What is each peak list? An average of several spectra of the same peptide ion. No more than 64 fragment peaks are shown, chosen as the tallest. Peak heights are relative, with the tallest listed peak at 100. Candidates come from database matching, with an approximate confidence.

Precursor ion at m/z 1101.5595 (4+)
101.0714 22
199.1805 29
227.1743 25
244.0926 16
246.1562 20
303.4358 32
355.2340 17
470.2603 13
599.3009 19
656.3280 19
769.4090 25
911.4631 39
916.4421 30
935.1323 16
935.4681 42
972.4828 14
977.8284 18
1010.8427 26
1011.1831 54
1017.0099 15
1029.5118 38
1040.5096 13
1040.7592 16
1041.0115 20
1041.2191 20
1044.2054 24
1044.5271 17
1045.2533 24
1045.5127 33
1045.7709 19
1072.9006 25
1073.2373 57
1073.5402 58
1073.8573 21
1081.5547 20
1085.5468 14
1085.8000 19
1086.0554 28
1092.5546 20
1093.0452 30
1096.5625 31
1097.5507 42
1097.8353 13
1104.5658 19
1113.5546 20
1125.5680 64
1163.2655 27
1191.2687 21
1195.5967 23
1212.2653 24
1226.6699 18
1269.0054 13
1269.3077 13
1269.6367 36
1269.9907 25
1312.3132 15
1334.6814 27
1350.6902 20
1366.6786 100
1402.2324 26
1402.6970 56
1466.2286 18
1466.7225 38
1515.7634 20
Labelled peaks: y2 +AR (246.1562), y20 2+ (1113.5546), y24 2+ (1366.6786), y24 3+ (911.4631), y25 2+ +A (1402.2324), y25 3+ (935.1323), y26 3+ +Q (977.8284), y27 2+ +V (1515.7634), y27 3+ (1010.8427), y29 3+ +SV (1072.9006), y30 3+ +A (1096.5625), y31 3+ +S (1125.5680), y32 3+ +I (1163.2655), y33 3+ +M[+15.9949] (1212.2653), y35 3+ +GL (1269.0054), b2 +IL (227.1743), b3 +Q (355.2340), b4 +D (470.2603), b5 +E (599.3009), b6 +G (656.3280), b7 +L (769.4090), b8 +M[+15.9949] (916.4421), b9 +I (1029.5118), b27 2+ (1466.2286), y17-NH3 2+ (972.4828), y20-CH4SO 2+ (1081.5547), y20-H2O 2+ (1104.5658), y24-CH4SO 2+ (1334.6814), b25-H2O 2+ (1350.6902), a2 (199.1805), p-CH4SO 4+ (1085.5468), internal QD (244.0926), immonium Q (101.0714), y25 3+ 13C (935.4681), y27 3+ 13C (1011.1831), y29 3+ 13C (1073.2373), p-CH4SO 4+ 13C (1085.8000), p-CH4SO 4+ 13C2 (1086.0554), b27 2+ 13C (1466.7225)
Shortlist:
1) ILQDEGLM[+15.9949]ISASVVQAPVFYGHAQM[+15.9949]VNFEALRPLAAEEAR [strong, 90%]
PTMs: oxidation on M8 and oxidation on M25 | Source protein: USG-1 protein (usg, P08390) | Position in protein: 223-262 | Order not shown by the fragments: S12-V13, P17-Y20, G21-N27, F28-E38, A39-R40

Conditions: In terms of species, the sample is from Escherichia coli. The experiment used HCD for fragmentation.